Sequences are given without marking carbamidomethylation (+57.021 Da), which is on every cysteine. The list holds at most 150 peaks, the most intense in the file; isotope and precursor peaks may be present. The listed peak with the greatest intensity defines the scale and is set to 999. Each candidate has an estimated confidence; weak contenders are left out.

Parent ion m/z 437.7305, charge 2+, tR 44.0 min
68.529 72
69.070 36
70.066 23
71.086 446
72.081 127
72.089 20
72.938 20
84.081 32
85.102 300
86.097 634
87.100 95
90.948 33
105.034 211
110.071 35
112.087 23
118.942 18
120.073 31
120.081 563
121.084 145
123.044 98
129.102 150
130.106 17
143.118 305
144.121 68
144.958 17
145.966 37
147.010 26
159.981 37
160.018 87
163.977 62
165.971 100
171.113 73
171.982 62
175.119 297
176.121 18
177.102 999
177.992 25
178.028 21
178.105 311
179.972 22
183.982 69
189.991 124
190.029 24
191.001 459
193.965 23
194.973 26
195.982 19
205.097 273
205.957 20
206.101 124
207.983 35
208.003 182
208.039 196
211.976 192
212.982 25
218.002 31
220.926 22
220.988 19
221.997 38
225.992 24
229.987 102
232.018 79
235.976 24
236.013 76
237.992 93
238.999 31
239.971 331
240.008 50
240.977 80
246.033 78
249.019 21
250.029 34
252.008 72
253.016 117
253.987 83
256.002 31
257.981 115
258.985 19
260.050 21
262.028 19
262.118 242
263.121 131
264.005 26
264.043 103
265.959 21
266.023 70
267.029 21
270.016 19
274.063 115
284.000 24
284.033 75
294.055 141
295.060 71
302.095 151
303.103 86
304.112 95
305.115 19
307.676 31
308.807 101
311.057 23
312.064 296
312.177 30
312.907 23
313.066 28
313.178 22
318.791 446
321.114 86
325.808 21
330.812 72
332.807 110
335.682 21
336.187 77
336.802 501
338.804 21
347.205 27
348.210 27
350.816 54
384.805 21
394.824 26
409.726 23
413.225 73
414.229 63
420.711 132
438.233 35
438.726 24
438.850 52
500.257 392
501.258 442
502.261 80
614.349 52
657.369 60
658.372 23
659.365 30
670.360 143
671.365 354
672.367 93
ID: GFGISTHR (firm, 99%)
PTMs: none; Calculated mass: 873.4457 Da; Precursor error: +0.9 ppm; Matched intensity: 29%; Cleavages seen: 6 of 7
Assigned peaks: a2 177.102 | Imm-L/I 86.097 | Imm-F 120.081 | y4 500.257 | a2 13C 178.105 | y1 175.119 | b2 205.097 | b3 262.118 | Imm-F 13C 121.084 | y6 670.360 | Imm-L/I 13C 87.100 | y3 413.225 | Imm-H 110.071 | y2 312.177 | Imm-R-NH3 112.087 | y6²⁺ 335.682 | y1 13C 176.121

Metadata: The study's record names Leishmania tarentolae and Trypanosoma cruzi strain CL Brener. Enzyme: trypsin. The experiment used Q Exactive as its mass spectrometer.